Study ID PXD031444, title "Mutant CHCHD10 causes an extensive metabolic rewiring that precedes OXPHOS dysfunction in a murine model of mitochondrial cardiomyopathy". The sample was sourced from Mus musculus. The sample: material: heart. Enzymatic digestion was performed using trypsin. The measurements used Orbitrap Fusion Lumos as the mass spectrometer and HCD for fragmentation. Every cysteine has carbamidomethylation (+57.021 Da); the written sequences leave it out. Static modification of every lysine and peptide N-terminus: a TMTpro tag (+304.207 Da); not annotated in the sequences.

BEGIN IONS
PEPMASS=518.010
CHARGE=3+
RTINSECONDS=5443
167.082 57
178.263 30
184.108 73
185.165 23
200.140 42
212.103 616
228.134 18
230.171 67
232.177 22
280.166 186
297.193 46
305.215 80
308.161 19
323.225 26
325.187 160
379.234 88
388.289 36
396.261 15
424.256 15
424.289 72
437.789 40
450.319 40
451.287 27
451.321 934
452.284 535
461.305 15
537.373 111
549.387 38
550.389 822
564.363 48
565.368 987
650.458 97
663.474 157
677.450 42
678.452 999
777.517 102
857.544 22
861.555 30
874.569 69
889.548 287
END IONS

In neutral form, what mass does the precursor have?
1551.008 Da, which is the difference m/z − 1.00728 multiplied by 3.

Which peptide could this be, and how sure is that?
FIIPNIVK (prob. 0.99)

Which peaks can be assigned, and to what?
b3 at 678.452, b2 at 565.368, y1 at 451.321, y2 at 550.389, internal PN at 212.103, b1 at 452.284, b5 at 889.548, internal IPN at 325.187, y3 at 663.474, a2 at 537.373, y4 at 777.517, a3 at 650.458, intact tag at 305.215, internal PN-CO at 184.108, a1 at 424.289, y5 at 874.569, internal NI-CO at 200.140, y5++ at 437.789, a5 at 861.555, y5-NH3 at 857.544, internal NI at 228.134, internal PNIV at 424.256

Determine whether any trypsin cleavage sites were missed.
No site was missed.

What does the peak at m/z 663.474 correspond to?
m/z 663.474 is y3: the last 3 residues (IVK), charge 1+.

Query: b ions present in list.
b1, b2, b3 and b5.

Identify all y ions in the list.
y1, y2, y3, y4 and y5.